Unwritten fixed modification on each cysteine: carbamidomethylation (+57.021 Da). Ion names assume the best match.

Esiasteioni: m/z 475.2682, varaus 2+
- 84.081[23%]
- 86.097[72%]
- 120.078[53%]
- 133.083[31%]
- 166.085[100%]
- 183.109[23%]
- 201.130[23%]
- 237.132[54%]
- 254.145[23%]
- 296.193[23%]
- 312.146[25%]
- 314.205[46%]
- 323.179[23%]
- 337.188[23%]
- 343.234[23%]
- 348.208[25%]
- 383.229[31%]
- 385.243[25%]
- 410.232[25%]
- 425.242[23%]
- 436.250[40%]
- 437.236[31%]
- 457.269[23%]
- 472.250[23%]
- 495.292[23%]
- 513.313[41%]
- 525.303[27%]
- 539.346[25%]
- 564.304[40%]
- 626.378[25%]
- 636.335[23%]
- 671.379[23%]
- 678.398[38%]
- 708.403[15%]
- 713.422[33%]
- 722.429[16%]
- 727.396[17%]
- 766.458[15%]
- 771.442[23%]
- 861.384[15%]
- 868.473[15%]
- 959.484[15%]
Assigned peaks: y1+ +F = 166.085; y4+ +LSA = 437.236; y6+ +AQ = 636.335; b3+ +LSL = 314.205; b4+ +A = 385.243; b5+ +Q = 513.313; b6+ +L = 626.378; b7+ +S = 713.422; b2-H2O+ = 183.109; b3-H2O+ = 296.193; b5-H2O+ = 495.292; b8-H2O+ = 766.458; immonium L/I = 86.097; immonium F = 120.078
Shortlist:
  LSLAQLSAF (99%)
Mods: none
Calculated mass: 948.5280 Da
Backbone bonds with an ion: 6 of 8
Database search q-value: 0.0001
Protein: Leukocyte receptor cluster member 8 (LENG8, Q96PV6)
Residues: 792-800
Taxon: Homo sapiens

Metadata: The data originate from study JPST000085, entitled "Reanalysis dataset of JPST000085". The sample originates from Homo sapiens. Deep single-shot proteome profiling of a human induced pluripotent stem cell line using a two-meter monolithic silica C18 capillary column without prefractionation. There are no experimental groups; runs appear to be repeated analyses of three samples. Experimental condition: strain: 585A1 induced pluripotent stem cell line; material: cells. Proteins were subjected to digestion with trypsin. Instrument = TripleTOF 5600.